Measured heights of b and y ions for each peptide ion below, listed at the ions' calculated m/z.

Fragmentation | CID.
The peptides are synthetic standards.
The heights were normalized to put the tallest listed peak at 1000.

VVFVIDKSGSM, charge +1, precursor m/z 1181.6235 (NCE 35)
346.213   107 (b3)
381.144   6 (y4)
445.281   272 (b4)
509.239   228 (y5)
558.365   295 (b5)
624.266   344 (y6)
673.392   379 (b6)
737.350   195 (y7)
801.487   208 (b7)
836.418   169 (y8)
888.519   1000 (b8)
945.540   298 (b9)
983.487   334 (y9)
1032.572   758 (b10)
1082.555   23 (y10)

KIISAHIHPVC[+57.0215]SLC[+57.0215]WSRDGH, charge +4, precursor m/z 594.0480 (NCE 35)
178.139   5 (b3++)
191.091   4 (y5+++)
213.098   92 (y2)
217.471   4 (b6+++)
242.186   30 (b2)
253.117   14 (y6+++)
255.166   2 (b7+++)
257.173   10 (b5++)
300.852   5 (b8+++)
306.461   3 (y7+++)
325.703   14 (b6++)
328.125   28 (y3)
344.156   14 (y8+++)
355.270   38 (b3)
366.226   16 (b10+++)
373.166   2 (y9+++)
379.172   34 (y6++)
382.245   15 (b7++)
426.510   23 (y10+++)
442.302   123 (b4)
448.580   15 (b12+++)
450.774   225 (b8++)
459.188   156 (y7++)
459.533   156 (y11+++)
484.226   77 (y4)
486.275   33 (b13+++)
491.884   255 (y12+++)
499.301   124 (b9++)
513.340   46 (b5)
515.730   40 (y8++)
537.570   171 (y13+++)
539.618   24 (b14+++)
548.835   116 (b10++)
559.246   98 (y9++)
571.258   209 (y5)
575.265   100 (y14+++)
601.645   8 (b15+++)
620.951   149 (y15+++)
630.655   24 (b16+++)
639.261   159 (y10++)
644.630   127 (y16+++)
650.398   82 (b6)
672.366   128 (b12++)
673.641   654 (y17+++)
682.689   65 (b17+++)
688.795   53 (y11++)
721.031   468 (b18+++)
728.908   182 (b13++)
737.322   1000 (y12++)
740.038   201 (b19+++)
757.338   209 (y6)
763.482   148 (b7)
805.851   242 (y13++)
808.924   114 (b14++)
862.393   116 (y14++)
900.541   128 (b8)
901.963   64 (b15++)
917.368   170 (y7)
930.923   98 (y15++)
945.479   6 (b16++)
966.441   46 (y16++)
997.594   44 (b9)
1009.957   133 (y17++)
1030.452   13 (y8)
1066.499   4 (y18++)
1117.484   11 (y9)
1277.515   12 (y10)
1376.583   5 (y11)
1473.636   5 (y12)
1610.695   2 (y13)

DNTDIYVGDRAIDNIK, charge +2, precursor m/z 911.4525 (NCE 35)
260.197   12 (y2)
331.125   26 (b3)
374.240   322 (y3)
446.152   106 (b4)
489.267   131 (y4)
501.272   7 (y9++)
550.807   23 (y10++)
559.236   113 (b5)
575.262   8 (b10++)
602.351   41 (y5)
610.781   18 (b11++)
632.338   68 (y11++)
673.388   52 (y6)
688.880   730 (y12++)
722.299   77 (b6)
746.394   87 (y13++)
781.858   24 (b14++)
796.918   104 (y14++)
821.368   108 (b7)
829.489   439 (y7)
838.400   137 (b15++)
853.939   1000 (y15++)
878.389   39 (b8)
944.516   44 (y8)
993.416   38 (b9)
1001.537   378 (y9)
1100.606   230 (y10)
1149.517   64 (b10)
1220.554   83 (b11)
1263.669   307 (y11)
1333.638   257 (b12)
1376.753   47 (y12)
1448.665   700 (b13)
1491.780   24 (y13)
1562.708   175 (b14)
1592.828   6 (y14)
1675.792   175 (b15)

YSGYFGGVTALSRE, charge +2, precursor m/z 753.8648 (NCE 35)
251.103   30 (b2)
304.162   46 (y2)
308.124   71 (b3)
391.194   238 (y3)
445.241   5 (y9++)
471.187   70 (b4)
504.278   255 (y4)
518.775   27 (y10++)
575.315   255 (y5)
600.306   81 (y11++)
618.256   141 (b5)
628.817   67 (y12++)
672.333   58 (y13++)
675.277   46 (b6)
676.362   666 (y6)
680.338   359 (b13++)
732.299   28 (b7)
775.431   126 (y7)
831.367   146 (b8)
832.452   335 (y8)
889.474   1000 (y9)
932.415   52 (b9)
1003.452   84 (b10)
1036.542   803 (y10)
1116.536   125 (b11)
1199.605   55 (y11)
1203.568   27 (b12)
1256.627   136 (y12)
1343.659   15 (y13)
1359.669   3 (b13)

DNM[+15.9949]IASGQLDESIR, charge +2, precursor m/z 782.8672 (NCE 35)
230.077   23 (b2)
288.203   27 (y2)
375.235   169 (y3)
377.113   340 (b3)
490.197   209 (b4)
504.278   161 (y4)
538.273   3 (y10++)
561.234   259 (b5)
594.815   2 (y11++)
619.305   327 (y5)
648.266   129 (b6)
668.332   191 (y12++)
705.287   46 (b7)
725.354   58 (y13++)
732.389   285 (y6)
833.346   102 (b8)
860.447   148 (y7)
917.469   575 (y8)
946.430   196 (b9)
1004.501   933 (y9)
1061.457   104 (b10)
1075.538   1000 (y10)
1188.622   227 (y11)
1190.499   132 (b11)
1277.531   31 (b12)
1335.657   5 (y12)
1390.615   64 (b13)

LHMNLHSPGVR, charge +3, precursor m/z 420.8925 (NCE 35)
166.108   35 (y3++)
175.119   29 (y1)
191.599   1 (b3++)
214.634   41 (y4++)
251.150   400 (b2)
258.150   38 (y5++)
274.187   13 (y2)
326.680   70 (y6++)
331.209   36 (y3)
373.692   353 (b6++)
382.191   36 (b3)
383.222   567 (y7++)
428.262   362 (y4)
440.243   63 (y8++)
496.234   221 (b4)
505.764   1000 (y9++)
515.294   295 (y5)
543.779   14 (b10++)
574.293   106 (y10++)
609.318   88 (b5)
652.353   28 (y6)
746.377   16 (b6)
765.437   5 (y7)
833.409   10 (b7)

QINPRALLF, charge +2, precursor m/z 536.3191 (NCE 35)
166.086   404 (y1)
242.150   275 (b2)
279.170   671 (y2)
305.177   1 (b5++)
310.200   2 (y5++)
356.193   146 (b3)
358.726   50 (y6++)
392.254   44 (y3)
397.238   321 (b7++)
415.748   150 (y7++)
453.780   620 (b8++)
463.292   91 (y4)
472.290   24 (y8++)
609.347   31 (b5)
619.393   35 (y5)
680.384   44 (b6)
716.445   750 (y6)
793.468   414 (b7)
830.488   1000 (y7)
906.552   287 (b8)
943.572   24 (y8)

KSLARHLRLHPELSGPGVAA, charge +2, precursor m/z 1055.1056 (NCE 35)
329.218   9 (b3)
400.255   35 (b4)
414.235   113 (y5)
471.256   81 (y6)
556.357   223 (b5)
558.288   50 (y7)
574.309   32 (y12++)
606.875   109 (b10++)
652.359   21 (y13++)
655.402   99 (b11++)
671.372   87 (y8)
693.415   102 (b6)
708.902   2 (y14++)
719.923   814 (b12++)
776.465   130 (b13++)
777.431   30 (y15++)
800.415   34 (y9)
806.500   144 (b7)
819.981   101 (b14++)
848.492   432 (b15++)
855.482   114 (y16++)
891.000   147 (y17++)
897.468   561 (y10)
925.529   259 (b17++)
947.542   280 (y18++)
962.601   173 (b8)
975.063   196 (b18++)
1010.582   1000 (b19++)
1034.526   257 (y11)
1075.685   70 (b9)
1147.611   145 (y12)
1212.744   351 (b10)
1303.712   183 (y13)
1309.796   18 (b11)
1416.796   249 (y14)
1438.839   121 (b12)
1551.923   21 (b13)
1553.855   642 (y15)
1638.955   16 (b14)
1695.977   4 (b15)
1709.956   3 (y16)
1780.993   2 (y17)
1850.051   1 (b17)
1894.077   3 (y18)

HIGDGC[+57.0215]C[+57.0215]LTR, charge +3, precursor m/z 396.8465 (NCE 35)
126.079   3 (b2++)
175.119   159 (y1)
195.129   96 (y3++)
212.103   21 (b4++)
240.614   121 (b5++)
251.150   51 (b2)
275.144   431 (y4++)
276.167   654 (y2)
308.172   34 (b3)
320.629   692 (b6++)
355.160   297 (y5++)
383.670   66 (y6++)
389.251   934 (y3)
423.199   44 (b4)
441.184   16 (y7++)
457.186   481 (b8++)
469.695   18 (y8++)
480.220   212 (b5)
507.710   205 (b9++)
526.237   16 (y9++)
549.281   1000 (y4)
640.251   136 (b6)
709.312   15 (y5)
800.281   41 (b7)

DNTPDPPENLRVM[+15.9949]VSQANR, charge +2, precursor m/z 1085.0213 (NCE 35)
331.125   1 (b3)
428.178   1 (b4)
488.258   2 (y4)
543.205   1 (b5)
575.290   2 (y5)
595.327   1 (y10++)
640.257   1 (b6)
652.349   15 (y11++)
674.358   2 (y6)
674.828   2 (b12++)
716.870   5 (y12++)
748.346   1 (b13++)
765.396   5 (y13++)
797.880   4 (b14++)
813.923   1000 (y14++)
821.393   3 (y7)
841.396   2 (b15++)
866.353   2 (b8)
905.425   2 (b16++)
920.462   7 (y8)
970.486   9 (y17++)
980.396   4 (b9)
1027.508   132 (y18++)
1076.563   17 (y9)
1093.480   1 (b10)
1189.647   1 (y10)
1249.581   3 (b11)
1303.690   2 (y11)
1348.649   1 (b12)
1432.733   2 (y12)
1495.685   1 (b13)
1594.753   1 (b14)
1626.838   1 (y14)
1809.844   1 (b16)
1994.924   2 (b18)

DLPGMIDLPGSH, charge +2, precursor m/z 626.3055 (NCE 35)
229.118   7 (b2)
243.109   3 (y2)
300.130   3 (y3)
313.151   1 (y6++)
326.171   3 (b3)
383.193   7 (b4)
397.183   78 (y4)
435.213   5 (y8++)
463.724   2 (y9++)
510.267   37 (y5)
512.250   1000 (y10++)
514.233   58 (b5)
568.792   15 (y11++)
625.294   1 (y6)
627.317   2 (b6)
738.378   72 (y7)
742.344   14 (b7)
855.428   40 (b8)
869.419   11 (y8)
926.440   13 (y9)
952.481   2 (b9)
1009.502   2 (b10)
1023.493   36 (y10)
1096.534   9 (b11)
1136.577   1 (y11)